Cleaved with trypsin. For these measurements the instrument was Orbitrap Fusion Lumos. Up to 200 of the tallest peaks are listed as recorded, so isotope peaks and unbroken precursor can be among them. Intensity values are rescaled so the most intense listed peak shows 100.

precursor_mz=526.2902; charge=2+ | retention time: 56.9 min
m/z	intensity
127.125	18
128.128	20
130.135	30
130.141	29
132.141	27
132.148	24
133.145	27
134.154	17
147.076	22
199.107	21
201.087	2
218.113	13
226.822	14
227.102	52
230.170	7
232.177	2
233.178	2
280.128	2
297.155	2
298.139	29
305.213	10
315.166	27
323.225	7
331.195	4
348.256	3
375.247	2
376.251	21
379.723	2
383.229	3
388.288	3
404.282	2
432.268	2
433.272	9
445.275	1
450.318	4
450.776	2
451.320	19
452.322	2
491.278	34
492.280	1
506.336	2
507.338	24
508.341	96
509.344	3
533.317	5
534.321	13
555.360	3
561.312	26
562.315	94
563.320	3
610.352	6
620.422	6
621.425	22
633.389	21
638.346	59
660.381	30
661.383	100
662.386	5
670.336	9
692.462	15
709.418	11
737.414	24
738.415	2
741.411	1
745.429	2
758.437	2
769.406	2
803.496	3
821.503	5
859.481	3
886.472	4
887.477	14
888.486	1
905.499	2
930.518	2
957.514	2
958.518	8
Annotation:
  127.125 reporter
  128.128 reporter
  130.135 reporter
  130.141 reporter
  132.141 reporter
  132.148 reporter
  133.145 reporter
  134.154 reporter
  147.076 y1
  201.087 y2-NH3
  218.113 y2
  297.155 y3-H2O
  298.139 y3-NH3
  305.213 tag ion
  315.166 y3
  348.256 a1
  376.251 b1
  491.278 b2
  492.280 b2 M+1
  610.352 a3
  638.346 b3
  709.418 a4
  737.414 b4
  738.415 b4 M+1
  905.499 b6
Match: (tmtpro)-AN(deam)FVPAQ
Est. probability: 99%
Also possible: -
Mods: a TMTpro tag on the N-terminus and deamidation on N2
Error: -1.1 ppm
Matched intensity: 40%
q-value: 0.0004
Source protein: Peptidoglycan-associated lipoprotein (pal, Q6MQ51)
Position in protein: 162-168
Taxon: Bdellovibrio bacteriovorus
Measured neutral mass: 1050.566 Da
Order taken from the database: none